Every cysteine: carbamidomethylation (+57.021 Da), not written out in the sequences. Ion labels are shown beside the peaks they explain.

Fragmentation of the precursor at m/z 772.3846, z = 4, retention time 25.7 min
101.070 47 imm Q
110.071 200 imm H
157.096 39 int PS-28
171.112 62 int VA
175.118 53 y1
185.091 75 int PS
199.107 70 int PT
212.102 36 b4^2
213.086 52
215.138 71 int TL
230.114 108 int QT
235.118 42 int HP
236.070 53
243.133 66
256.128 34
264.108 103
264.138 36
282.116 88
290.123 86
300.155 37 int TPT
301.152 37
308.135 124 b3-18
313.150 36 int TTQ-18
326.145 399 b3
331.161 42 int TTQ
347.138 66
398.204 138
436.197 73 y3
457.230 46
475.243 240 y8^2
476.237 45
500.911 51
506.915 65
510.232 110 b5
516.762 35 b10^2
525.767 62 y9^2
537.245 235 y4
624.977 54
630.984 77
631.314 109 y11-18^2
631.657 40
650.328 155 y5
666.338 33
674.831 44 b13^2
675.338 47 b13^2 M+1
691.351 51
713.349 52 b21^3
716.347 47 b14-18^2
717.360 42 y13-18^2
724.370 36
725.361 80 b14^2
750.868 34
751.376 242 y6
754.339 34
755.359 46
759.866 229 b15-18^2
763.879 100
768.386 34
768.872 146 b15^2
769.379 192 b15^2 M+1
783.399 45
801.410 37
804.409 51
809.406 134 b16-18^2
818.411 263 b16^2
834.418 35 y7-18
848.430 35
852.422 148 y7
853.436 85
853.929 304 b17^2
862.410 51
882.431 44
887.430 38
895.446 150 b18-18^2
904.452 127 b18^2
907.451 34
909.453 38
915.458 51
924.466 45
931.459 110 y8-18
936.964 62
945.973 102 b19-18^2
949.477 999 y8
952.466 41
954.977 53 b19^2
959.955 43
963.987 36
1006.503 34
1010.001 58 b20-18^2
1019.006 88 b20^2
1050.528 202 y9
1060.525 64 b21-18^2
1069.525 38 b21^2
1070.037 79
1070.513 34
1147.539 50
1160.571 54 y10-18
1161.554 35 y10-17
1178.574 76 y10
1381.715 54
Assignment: STHPSPPTARTSQTSVATTQTPTTLTTCR
Certainty: very strong
PTMs: only the fixed ones; Calculated monoisotopic mass: 3085.5098 Da; Precursor mass error: -0.2 ppm; Share of listed intensity explained: 73%; Backbone bonds with an ion: 19 of 28; Measured neutral mass: 3085.509 Da; Order not shown by the fragments: S1-H3, P6-R10, T11-Q13, T27-C28

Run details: Sample details: run type: standard. The fragments were produced by HCD. Source: synthetic peptides.